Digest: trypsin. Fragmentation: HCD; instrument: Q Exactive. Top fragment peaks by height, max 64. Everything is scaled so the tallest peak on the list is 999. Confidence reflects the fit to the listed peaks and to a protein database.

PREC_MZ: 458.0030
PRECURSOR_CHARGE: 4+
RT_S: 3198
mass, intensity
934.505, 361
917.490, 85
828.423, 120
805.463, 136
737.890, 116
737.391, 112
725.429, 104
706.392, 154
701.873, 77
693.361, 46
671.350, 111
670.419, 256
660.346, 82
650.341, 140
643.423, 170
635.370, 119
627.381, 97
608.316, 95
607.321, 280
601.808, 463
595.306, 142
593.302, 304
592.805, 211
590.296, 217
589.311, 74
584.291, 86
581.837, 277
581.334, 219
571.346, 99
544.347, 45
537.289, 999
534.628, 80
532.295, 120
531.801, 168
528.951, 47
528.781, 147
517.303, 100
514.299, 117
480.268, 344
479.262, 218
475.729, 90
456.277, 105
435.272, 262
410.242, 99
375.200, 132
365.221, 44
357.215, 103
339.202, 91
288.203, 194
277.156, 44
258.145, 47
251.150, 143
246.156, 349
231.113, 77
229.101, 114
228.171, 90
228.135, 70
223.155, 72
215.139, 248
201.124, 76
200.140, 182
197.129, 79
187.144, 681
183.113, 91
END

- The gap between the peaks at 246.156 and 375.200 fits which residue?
  Spacing 129.044 -> glutamate (E), residue mass 129.043.

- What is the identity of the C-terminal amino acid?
  Arginine, written R.

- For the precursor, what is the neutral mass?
  1827.983 Da, obtained as 4 × (m/z − 1.00728).

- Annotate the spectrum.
  246.156 -> y2 +AR, 375.200 -> y3 +E, 480.268 -> y8(2+), 537.289 -> y9(2+) +N, 601.808 -> y10(2+) +E, 701.873 -> y12(2+) +SL, 737.391 -> y13(2+) +A, 534.628 -> y14(3+) +K, 228.135 -> b2 +NL, 514.299 -> b5 +KAS, 627.381 -> b6 +L, 479.262 -> b9(2+) +ENS, 528.781 -> y9-NH3(2+), 592.805 -> y10-H2O(2+), 593.302 -> y10-NH3(2+), 693.361 -> y12-NH3(2+), 339.202 -> b3-NH3, 410.242 -> b4-NH3, 200.140 -> a2, 737.890 -> y13(2+) isotope

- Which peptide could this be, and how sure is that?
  {"NLKASLENSLREVEAR": "secure"}

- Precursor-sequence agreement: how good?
  Since the calculated m/z is 458.0023, the error works out to +1.4 ppm.

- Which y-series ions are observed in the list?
  y2, y3, y8, y9, y10, y12, y13 and y14.

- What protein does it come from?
  Keratin, type I cytoskeletal 18 (KRT18, P05783), residues 315 to 330.